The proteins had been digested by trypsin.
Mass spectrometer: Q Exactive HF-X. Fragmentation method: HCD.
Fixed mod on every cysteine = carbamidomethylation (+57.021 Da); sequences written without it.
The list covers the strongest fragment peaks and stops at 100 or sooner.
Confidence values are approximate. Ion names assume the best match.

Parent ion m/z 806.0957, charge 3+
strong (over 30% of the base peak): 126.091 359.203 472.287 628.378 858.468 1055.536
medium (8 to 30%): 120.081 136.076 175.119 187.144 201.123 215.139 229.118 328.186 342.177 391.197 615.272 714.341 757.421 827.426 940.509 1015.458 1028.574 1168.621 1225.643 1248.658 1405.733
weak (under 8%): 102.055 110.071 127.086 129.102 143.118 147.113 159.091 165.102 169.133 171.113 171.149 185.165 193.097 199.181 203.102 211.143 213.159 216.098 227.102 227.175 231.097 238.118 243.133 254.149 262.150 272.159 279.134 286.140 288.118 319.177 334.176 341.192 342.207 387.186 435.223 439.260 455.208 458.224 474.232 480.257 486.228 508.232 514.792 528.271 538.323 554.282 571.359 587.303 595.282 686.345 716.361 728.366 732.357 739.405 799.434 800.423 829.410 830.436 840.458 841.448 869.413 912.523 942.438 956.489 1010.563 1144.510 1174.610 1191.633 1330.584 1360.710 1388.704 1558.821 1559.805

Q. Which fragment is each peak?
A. {"y1 +R": 175.119, "y2 +S": 262.150, "y3 +P": 359.203, "y4 +I": 472.287, "y5 +V": 571.359, "y6 +G": 628.378, "y7 +E": 757.421, "y8 +T": 858.468, "y9 +K(ac)": 1028.574, "y9^2+": 514.792, "y10 +Y": 1191.633, "y11 +G": 1248.658, "b4": 486.228, "b5 +E": 615.272, "b6 +V": 714.341, "b7 +L": 827.426, "b8 +L": 940.509, "b9 +D": 1055.536, "b9^2+": 528.271, "b10 +I": 1168.621, "b11 +G": 1225.643, "b12 +Y": 1388.704, "b13 +K(ac)": 1558.821, "b14^2+ +T": 830.436, "y3-H2O": 341.192, "y3-NH3": 342.177, "y7-H2O": 739.405, "y8-H2O": 840.458, "y8-NH3": 841.448, "y9-H2O": 1010.563, "y10-NH3": 1174.610, "b12-NH3^2+": 686.345, "a7": 799.434, "a12": 1360.710, "precursor-NH3^3+": 800.423, "internal IG": 171.113, "internal VL-CO": 185.165, "internal LL-CO": 199.181, "internal EV-CO": 201.123, "internal TE-CO": 203.102, "internal IP": 211.143, "internal VL": 213.159, "internal LL": 227.175, "internal EV": 229.118, "internal TE": 231.097, "internal K(ac)T-H2O": 254.149, "internal K(ac)T": 272.159, "internal DIG": 286.140, "internal TEG": 288.118, "internal YK(ac)": 334.176, "internal TEGV": 387.186, "internal GYK(ac)": 391.197, "internal YK(ac)T": 435.223, "internal K(ac)TEG": 458.224, "imm E": 102.055, "imm K(ac)-NH3": 126.091, "imm Y": 136.076, "imm K(ac)": 143.118}

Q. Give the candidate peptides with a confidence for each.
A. VDRDEVLLDIGYK(ac)TEGVIPSR
Match probability: 99%

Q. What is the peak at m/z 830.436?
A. Ion b14^2+ is the peak at m/z 830.436: the first 14 residues (VDRDEVLLDIGYKT), charge 2+.

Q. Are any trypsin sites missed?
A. Uncut after R3; total 1.

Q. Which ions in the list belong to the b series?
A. b4, b5, b6, b7, b8, b9, b10, b11, b12, b13 and b14.

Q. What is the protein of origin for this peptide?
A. Small ribosomal subunit protein bS1 (rpsA, Q9S2K5), residues 49 to 69.